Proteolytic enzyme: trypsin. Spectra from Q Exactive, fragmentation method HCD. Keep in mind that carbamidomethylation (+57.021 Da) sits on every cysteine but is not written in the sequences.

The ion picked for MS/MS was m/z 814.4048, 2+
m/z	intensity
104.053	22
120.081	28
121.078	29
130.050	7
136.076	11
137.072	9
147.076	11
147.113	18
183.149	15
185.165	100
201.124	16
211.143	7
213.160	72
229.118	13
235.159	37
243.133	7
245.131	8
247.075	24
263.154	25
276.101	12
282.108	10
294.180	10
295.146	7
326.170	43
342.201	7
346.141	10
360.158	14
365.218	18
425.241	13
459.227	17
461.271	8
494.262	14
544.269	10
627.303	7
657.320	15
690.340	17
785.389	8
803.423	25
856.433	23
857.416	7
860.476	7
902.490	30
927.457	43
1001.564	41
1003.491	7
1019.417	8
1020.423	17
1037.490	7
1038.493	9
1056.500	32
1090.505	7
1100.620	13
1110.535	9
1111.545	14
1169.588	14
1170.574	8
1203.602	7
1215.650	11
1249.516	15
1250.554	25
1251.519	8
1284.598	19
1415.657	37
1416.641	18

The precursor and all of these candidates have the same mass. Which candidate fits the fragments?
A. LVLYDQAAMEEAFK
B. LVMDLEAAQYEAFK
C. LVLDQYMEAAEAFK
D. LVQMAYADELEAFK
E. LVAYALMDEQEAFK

B; LVMDLEAAQYEAFK. Totals of matched b and y ions: 7 for A, 14 for B, 6 for C, 6 for D and 7 for E.

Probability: 99%
Fragment assignments: 147.113: y1 +K | 294.180: y2 +F | 365.218: y3 +A | 494.262: y4 +E | 657.320: y5 +Y | 785.389: y6 +Q | 856.433: y7 +A | 927.457: y8 +A | 1056.500: y9 +E | 1169.588: y10 +L | 1284.598: y11 +D | 1415.657: y12 +M | 213.160: b2 +LV | 459.227: b4 +MD | 1038.493: y9-H2O | 185.165: a2 | 201.124: internal DL-CO | 229.118: internal DL | 243.133: internal LE | 247.075: internal MD | 346.141: internal VMD | 360.158: internal MDL | 104.053: imm(M) | 120.081: imm(F) | 136.076: imm(Y)
Probable second peptide in the scan: DSPLDVVVINDTGGVK, 2+, precursor 814.43. Ions: 461.271: y5 | 627.303: b6 | 690.340: y7 | 803.423: y8 | 902.490: y9 | 1001.564: y10